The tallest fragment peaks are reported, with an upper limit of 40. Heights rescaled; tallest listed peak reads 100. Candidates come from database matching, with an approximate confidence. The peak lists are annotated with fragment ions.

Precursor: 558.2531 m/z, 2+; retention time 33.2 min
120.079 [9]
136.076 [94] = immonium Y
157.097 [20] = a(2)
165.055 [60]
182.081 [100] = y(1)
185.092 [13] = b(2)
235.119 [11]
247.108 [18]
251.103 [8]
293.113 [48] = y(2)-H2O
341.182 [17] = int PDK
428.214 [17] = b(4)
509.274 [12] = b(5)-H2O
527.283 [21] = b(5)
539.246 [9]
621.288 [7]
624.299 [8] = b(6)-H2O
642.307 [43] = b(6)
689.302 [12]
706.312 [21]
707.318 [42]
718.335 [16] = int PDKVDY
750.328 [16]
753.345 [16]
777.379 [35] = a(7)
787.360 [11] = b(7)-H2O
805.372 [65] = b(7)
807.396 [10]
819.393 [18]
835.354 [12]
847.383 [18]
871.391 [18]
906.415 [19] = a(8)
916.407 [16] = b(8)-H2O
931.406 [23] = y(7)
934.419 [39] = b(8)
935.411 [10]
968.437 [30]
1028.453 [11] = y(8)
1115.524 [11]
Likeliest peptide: SPDKVDYEY - confident, 99%
Modified residues: none; Monoisotopic mass: 1114.4819 Da; Intensity explained: 64%; Bonds covered: 7 of 8

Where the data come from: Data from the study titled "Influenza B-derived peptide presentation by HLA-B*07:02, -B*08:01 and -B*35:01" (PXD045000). This one is from Homo sapiens. Sample conditions: strain: C1R.B*35:01; material: B-lymphoblastoid cells; genotype: transfected with HLA-B*35:01; treatment: uninfected; extract: HLA class I peptides immunopurified with W6/32 antibody; fraction: pool 1. These peptides were analyzed without prior protease digestion. These spectra were measured on Q Exactive.